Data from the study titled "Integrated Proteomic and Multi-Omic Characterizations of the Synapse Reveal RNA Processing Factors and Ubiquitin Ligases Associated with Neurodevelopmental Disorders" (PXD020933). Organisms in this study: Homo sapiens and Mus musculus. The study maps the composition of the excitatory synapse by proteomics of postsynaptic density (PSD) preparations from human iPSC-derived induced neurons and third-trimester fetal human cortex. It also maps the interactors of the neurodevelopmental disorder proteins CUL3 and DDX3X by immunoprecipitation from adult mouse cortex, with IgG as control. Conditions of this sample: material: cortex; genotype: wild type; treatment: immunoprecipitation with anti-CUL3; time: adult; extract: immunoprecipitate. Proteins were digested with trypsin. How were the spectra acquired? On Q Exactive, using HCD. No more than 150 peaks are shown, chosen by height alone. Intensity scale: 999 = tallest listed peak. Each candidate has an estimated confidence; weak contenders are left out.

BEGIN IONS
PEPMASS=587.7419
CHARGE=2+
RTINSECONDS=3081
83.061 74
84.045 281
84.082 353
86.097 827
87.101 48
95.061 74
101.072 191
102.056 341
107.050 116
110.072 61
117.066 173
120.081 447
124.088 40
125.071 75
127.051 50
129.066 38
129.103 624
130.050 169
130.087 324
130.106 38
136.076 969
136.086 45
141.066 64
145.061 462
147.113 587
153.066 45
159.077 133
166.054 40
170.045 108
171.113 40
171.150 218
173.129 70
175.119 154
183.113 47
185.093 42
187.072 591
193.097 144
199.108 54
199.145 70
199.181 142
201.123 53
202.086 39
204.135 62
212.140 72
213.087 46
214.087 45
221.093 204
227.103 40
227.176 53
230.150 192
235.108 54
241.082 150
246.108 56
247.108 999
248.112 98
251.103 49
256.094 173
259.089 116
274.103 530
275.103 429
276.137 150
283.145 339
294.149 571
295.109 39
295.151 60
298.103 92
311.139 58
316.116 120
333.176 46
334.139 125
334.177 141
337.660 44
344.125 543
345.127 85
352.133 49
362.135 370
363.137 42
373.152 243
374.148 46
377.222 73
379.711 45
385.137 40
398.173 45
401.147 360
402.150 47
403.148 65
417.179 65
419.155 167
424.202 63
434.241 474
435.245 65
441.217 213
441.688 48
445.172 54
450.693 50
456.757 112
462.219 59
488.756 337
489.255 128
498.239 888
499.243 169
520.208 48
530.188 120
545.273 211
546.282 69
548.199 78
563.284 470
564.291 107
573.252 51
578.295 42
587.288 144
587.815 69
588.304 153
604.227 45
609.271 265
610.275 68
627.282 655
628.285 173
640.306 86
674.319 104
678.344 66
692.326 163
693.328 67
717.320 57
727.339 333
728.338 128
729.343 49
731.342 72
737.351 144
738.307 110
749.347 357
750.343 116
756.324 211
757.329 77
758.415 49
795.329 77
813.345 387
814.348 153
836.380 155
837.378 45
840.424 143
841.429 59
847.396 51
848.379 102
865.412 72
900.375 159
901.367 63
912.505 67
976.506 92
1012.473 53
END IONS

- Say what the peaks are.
  - y1, 147.11
- y2, 294.15
- y3, 441.22
- y4, 498.24
- y5, 627.28
- y6, 756.32
- y7, 813.35
- y8, 900.38
- y8++, 450.69
- b3, 362.14
- b4, 419.16
- b5, 548.20
- y1-H2O, 129.10
- y1-NH3, 130.09
- y2-CH4SO, 230.15
- y2-H2O, 276.14
- y3-CH4SO, 377.22
- y4-CH4SO, 434.24
- y5-CH4SO, 563.28
- y5-H2O, 609.27
- y6-CH4SO, 692.33
- y6-H2O, 738.31
- y7-CH4SO, 749.35
- y7-H2O, 795.33
- y7-H2O++, 398.17
- y8-CH4SO, 836.38
- y8-H2O++, 441.69
- b3-H2O, 344.13
- b4-H2O, 401.15
- b5-H2O, 530.19
- a1, 84.05
- a2, 247.11
- a3, 334.14
- a5, 520.21
- SG-CO internal, 117.07
- SG-H2O internal, 127.05
- SG internal, 145.06
- GE-CO internal, 159.08
- GE internal, 187.07
- YS internal, 251.10
- SGE-H2O internal, 256.09
- SGE internal, 274.10
- FM[+15.9949] internal, 295.11
- GEE-H2O internal, 298.10
- GEE internal, 316.12
- GFM[+15.9949] internal, 352.13
- SGEE internal, 403.15
- imm(K-NH3), 84.08
- imm(Q), 101.07
- imm(E), 102.06
- imm(F), 120.08
- imm(Y), 136.08
- y1-H2O iso1, 130.11
- a2 iso1, 248.11
- y2 iso1, 295.15
- b3-H2O iso1, 345.13
- b3 iso1, 363.14
- b4-H2O iso1, 402.15
- y4-CH4SO iso1, 435.25
- y4 iso1, 499.24
- y5-CH4SO iso1, 564.29
- y5-H2O iso1, 610.28
- y5 iso1, 628.29
- y6-CH4SO iso1, 693.33
- y6 iso1, 757.33
- y7 iso1, 814.35
- y8-CH4SO iso1, 837.38

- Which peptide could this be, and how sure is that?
  [-17.0265]-QYSGEEGFM[+15.9949]K
Est. probability: 0.99